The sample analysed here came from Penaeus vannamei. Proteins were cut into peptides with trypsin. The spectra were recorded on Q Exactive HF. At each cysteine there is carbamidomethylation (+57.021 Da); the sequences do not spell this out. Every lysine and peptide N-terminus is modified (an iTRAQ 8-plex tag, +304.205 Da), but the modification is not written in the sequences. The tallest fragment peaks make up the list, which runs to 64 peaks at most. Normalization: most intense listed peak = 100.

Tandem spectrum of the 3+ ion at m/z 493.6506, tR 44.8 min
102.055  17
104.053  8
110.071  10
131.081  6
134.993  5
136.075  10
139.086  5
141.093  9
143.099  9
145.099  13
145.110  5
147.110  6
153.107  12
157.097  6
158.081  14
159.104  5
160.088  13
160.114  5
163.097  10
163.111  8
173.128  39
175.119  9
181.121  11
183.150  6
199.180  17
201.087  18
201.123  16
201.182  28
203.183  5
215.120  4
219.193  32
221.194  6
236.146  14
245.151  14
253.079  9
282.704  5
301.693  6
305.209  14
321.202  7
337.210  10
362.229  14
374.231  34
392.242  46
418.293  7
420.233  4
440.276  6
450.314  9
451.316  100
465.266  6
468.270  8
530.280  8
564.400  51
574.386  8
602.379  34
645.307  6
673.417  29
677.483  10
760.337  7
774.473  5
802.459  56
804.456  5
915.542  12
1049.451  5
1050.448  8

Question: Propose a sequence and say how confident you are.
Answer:
- SPIAELIK - almost certain, 99%

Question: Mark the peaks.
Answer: imm E (102.055), y2++ (282.704), tag ion (305.209), b1 (392.242), y1 (451.316), y2 (564.400), a3 (574.386), b3 (602.379), b4 (673.417), y3 (677.483), b5 (802.459), b6 (915.542)

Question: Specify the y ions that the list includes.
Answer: y1, y2 and y3.

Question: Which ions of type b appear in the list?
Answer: b1, b3, b4, b5 and b6.